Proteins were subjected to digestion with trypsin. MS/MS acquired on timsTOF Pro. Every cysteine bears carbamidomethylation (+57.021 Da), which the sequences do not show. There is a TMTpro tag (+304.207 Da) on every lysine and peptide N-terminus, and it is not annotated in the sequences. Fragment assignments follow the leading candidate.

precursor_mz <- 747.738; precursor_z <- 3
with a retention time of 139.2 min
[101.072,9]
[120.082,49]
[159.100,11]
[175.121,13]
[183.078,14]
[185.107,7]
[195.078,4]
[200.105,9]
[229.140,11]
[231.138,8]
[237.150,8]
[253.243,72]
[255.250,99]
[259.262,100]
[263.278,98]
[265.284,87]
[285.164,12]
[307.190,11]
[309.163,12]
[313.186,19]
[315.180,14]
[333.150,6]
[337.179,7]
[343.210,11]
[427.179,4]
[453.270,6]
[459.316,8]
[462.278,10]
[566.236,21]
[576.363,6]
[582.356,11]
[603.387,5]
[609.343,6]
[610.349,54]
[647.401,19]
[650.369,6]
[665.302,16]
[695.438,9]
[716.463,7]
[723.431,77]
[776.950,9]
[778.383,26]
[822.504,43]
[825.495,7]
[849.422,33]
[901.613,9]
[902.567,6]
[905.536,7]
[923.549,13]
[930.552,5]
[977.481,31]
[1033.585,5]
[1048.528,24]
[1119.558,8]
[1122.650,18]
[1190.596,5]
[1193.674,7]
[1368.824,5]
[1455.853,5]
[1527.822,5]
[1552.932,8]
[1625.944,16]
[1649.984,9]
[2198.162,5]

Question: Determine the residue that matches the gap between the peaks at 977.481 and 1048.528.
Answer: That is a gap of 71.047, so it matches alanine (A) (residue mass 71.037).

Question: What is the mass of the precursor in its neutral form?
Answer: Neutral mass: 2240.192 Da; formula: (m/z − 1.00728) × 3.

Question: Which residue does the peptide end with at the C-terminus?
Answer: R (arginine).

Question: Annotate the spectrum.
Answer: {"175.121": "y1", "566.236": "y5", "665.302": "y6", "333.150": "y6^2", "778.383": "y7", "849.422": "y8", "977.481": "y9", "1048.528": "y10", "1119.558": "y11", "1190.596": "y12", "610.349": "b3", "723.431": "b4", "822.504": "b5", "923.549": "b6", "1122.650": "b8", "1193.674": "b9", "905.536": "b6-H2O", "1033.585": "b7-H2O", "582.356": "a3", "695.438": "a4", "313.186": "internal-QAL", "101.072": "imm(Q)", "120.082": "imm(F)"}

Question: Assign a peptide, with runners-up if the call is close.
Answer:
#1 GTFLVTQAAAQALVSSGCR	high

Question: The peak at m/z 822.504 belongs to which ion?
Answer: Peak m/z 822.504 -> b5: the first 5 residues (GTFLV), charge 1+.

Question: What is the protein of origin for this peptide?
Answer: Estradiol 17-beta-dehydrogenase 8 (I79_013175, G3HQR9), residues 166 to 184 (shared; other genes: 1).